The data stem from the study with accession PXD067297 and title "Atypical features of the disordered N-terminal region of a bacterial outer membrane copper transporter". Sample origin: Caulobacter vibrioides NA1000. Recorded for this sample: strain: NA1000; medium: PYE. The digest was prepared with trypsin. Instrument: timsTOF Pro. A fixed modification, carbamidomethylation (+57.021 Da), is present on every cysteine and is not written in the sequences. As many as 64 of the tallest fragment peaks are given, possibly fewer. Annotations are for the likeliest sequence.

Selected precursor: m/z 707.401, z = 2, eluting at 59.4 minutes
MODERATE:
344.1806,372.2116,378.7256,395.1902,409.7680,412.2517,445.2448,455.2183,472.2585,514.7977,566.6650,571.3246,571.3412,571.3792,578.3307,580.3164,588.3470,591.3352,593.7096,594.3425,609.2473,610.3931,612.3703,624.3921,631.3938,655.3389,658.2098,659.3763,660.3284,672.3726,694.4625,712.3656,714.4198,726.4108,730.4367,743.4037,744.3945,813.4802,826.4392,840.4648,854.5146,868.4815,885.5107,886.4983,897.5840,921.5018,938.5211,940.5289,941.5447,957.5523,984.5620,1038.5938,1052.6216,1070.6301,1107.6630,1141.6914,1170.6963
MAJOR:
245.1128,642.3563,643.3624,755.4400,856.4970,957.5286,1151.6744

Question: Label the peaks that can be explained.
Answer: y2 +PE (245.11), y3 +V (344.18), y7 (755.44), y8 +V (854.51), b6 (659.38), b8 +NL (886.50), b9 +A (957.53), b10 +L (1070.63), b8-18 (868.48), b9-17 (940.53), b10-18 (1052.62), b11-18 (1151.67), int NLAL (412.25), int TPFV (445.24), int PFVNL (571.32), int PFVNLA (642.36)

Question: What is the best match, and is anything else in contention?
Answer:
* LTTPFVNLALVPE 99%

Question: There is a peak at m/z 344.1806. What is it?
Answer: At m/z 344.1806: y3, corresponding to the last 3 residues (VPE), charge 1+.

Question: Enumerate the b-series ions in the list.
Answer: b6, b8, b9 and b10.